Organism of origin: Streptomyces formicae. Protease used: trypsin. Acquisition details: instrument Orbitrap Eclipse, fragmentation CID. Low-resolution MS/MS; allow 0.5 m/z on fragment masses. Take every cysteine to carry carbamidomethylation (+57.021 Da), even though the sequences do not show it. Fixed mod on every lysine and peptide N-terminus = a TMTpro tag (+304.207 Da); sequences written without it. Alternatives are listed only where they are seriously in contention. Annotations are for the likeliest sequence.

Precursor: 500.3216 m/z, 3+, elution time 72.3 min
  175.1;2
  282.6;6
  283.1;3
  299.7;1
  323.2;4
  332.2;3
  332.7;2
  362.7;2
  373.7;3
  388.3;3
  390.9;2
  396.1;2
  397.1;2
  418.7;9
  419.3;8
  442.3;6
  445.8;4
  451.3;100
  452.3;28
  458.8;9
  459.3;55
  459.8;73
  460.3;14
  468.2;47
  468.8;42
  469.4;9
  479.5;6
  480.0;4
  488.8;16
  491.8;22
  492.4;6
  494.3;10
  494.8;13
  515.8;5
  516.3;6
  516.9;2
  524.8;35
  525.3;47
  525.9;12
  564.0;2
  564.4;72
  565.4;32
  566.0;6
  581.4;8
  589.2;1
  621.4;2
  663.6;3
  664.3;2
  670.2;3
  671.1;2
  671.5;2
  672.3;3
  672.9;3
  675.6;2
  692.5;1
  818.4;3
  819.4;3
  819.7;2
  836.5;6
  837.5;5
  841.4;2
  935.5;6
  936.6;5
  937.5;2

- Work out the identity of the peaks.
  {"332.2": "y3 2+", "418.7": "b5 2+", "451.3": "y1", "452.3": "y1 iso1", "459.8": "y6 2+", "468.2": "b6 2+", "494.3": "prec-H2O 3+", "524.8": "b7 2+", "564.4": "y2", "565.4": "y2 iso1", "581.4": "b2", "663.6": "y3", "836.5": "b5", "935.5": "b6"}

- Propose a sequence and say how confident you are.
  LYPGTVIK, very high